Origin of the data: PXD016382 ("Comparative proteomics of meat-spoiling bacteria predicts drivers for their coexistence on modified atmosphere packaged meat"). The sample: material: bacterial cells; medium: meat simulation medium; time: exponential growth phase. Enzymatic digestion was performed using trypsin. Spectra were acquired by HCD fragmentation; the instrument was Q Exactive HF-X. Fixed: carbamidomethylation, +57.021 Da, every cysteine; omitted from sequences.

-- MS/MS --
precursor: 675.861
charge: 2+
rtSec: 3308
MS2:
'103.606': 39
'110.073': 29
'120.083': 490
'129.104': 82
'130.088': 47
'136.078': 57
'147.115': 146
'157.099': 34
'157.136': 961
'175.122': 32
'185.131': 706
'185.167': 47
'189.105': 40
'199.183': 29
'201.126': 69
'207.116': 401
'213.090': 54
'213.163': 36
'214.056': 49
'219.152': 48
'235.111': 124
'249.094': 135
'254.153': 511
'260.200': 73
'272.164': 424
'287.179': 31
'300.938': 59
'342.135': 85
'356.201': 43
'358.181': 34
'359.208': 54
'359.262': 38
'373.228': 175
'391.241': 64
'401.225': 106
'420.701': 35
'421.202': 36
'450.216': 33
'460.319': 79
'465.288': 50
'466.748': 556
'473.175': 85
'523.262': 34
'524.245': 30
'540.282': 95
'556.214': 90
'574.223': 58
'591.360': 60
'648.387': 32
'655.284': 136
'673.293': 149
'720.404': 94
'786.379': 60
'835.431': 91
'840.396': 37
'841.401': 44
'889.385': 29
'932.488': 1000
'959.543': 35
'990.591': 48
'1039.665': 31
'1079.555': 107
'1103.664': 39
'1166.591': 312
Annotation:
147.115,y1
260.200,y2
460.319,y4
591.360,y5
720.404,y6
835.431,y7
932.488,y8
466.748,y8(2+)
1079.555,y9
540.282,y9(2+)
1166.591,y10
185.131,b2
272.164,b3
129.104,y1-18
130.088,y1-17
254.153,b3-18
401.225,b4-18
157.136,a2
185.167,VI-28 internal
201.126,LS internal
207.116,SF-28 internal
213.090,PD internal
213.163,VI internal
235.111,SF internal
342.135,PDE internal
473.175,PDEM internal
574.223,PDEMT internal
673.293,PDEMTV internal
120.083,immonium F
Putative peptide: ALSFPDEMTVIK
ID confidence: 99%
PTMs: none | Monoisotopic mass: 1349.6901 Da | Backbone bonds with an ion: 9 of 11 | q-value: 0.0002 | Precursor neutral mass: 1349.707 Da